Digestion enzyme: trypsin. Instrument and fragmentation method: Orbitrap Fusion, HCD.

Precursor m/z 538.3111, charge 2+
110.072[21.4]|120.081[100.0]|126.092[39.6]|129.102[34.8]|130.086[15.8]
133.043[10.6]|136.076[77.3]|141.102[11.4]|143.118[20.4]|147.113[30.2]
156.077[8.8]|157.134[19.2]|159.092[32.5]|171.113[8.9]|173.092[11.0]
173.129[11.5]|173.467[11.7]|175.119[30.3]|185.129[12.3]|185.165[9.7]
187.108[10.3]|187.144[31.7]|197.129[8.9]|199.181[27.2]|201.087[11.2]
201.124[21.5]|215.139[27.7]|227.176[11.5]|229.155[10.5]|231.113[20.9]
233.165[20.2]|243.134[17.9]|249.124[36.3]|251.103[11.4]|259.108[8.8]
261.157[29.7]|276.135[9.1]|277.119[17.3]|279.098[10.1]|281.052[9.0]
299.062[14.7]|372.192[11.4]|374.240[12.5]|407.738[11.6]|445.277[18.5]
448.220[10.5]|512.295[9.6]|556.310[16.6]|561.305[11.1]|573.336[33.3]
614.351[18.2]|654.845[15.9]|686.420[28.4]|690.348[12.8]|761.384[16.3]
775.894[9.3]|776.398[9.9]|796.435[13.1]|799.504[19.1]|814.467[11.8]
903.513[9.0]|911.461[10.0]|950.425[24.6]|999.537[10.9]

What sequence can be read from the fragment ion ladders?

With m/z 538.3111 and charge 2+, the precursor has a neutral mass of 1074.608 Da.

Take water plus a proton (19.018) as the start and read the y series from the C-terminus:
y1 147.113: +128.095 = K
y2 261.157: +114.044 = N
y3 374.240: +113.083 = L/I
y4 445.277: +71.037 = A
y5 573.336: +128.059 = Q
y6 686.420: +113.084 = L/I
y7 799.504: +113.084 = L/I
The whole peptide (MH+) lies 276.11 above the last y ion, matching a gap that fits E + F (order open)

So far the sequence reads [276.11 Da]LLQALNK, with masses in place of the unread parts. L = Leu or Ile.

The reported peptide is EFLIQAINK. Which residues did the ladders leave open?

Gap 276.11 -> EF (276.111)
The whole peptide comes to 1074.607 Da, against 1074.608 measured.

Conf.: confident
Fragment annotation: immonium F (120.08), y1-H2O (129.10), y1-NH3 (130.09), y1 (147.11), a2 (249.12), b2-H2O (259.11), y2 (261.16), b2 (277.12), b3-H2O (372.19), y3 (374.24), y4 (445.28), y5-NH3 (556.31), y5 (573.34), y6 (686.42), y7 (799.50)